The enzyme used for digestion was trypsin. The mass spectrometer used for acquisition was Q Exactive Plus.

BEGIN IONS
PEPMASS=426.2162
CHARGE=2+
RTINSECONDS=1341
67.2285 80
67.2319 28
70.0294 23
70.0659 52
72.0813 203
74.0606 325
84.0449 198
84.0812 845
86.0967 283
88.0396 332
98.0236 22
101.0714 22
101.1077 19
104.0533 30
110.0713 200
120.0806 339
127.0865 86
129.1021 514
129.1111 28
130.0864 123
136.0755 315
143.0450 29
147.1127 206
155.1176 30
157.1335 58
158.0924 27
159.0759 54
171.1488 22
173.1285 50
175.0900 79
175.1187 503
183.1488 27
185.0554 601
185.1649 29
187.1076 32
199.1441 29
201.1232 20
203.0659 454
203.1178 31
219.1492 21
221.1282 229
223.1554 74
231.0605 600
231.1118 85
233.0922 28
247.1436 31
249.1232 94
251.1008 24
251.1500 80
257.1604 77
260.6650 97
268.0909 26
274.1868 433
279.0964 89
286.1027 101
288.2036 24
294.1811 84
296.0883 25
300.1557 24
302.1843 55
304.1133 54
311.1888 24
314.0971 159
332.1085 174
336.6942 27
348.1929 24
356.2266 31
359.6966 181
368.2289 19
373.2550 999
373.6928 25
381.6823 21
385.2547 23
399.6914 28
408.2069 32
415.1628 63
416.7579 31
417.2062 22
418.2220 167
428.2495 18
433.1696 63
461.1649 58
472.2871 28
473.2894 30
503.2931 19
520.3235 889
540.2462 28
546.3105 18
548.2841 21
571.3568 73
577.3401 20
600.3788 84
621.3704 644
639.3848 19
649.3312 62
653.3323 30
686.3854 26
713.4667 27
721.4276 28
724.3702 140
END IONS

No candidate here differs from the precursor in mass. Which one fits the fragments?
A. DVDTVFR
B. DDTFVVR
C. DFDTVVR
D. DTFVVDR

It's B: DDTFVVR. How many b and y ions match? 1 for A, 9 for B, 3 for C and 1 for D.

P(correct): 99%
Fragment assignments:
175.1187	y1 +R
274.1868	y2 +V
373.2550	y3 +V
520.3235	y4 +F
260.6650	y4 2+
621.3704	y5 +T
311.1888	y5 2+
231.0605	b2 +DD
332.1085	b3 +T
158.0924	y1-NH3
257.1604	y2-NH3
356.2266	y3-NH3
503.2931	y4-NH3
302.1843	y5-H2O 2+
359.6966	y6-H2O 2+
314.0971	b3-H2O
461.1649	b4-H2O
88.0396	a1
203.0659	a2
304.1133	a3
417.2062	prec-H2O 2+
171.1488	VV-CO internal
199.1441	VV internal
219.1492	FV-CO internal
221.1282	TF-CO internal
231.1118	TF-H2O internal
247.1436	FV internal
249.1232	TF internal
348.1929	TFV internal
72.0813	V immonium
74.0606	T immonium
120.0806	F immonium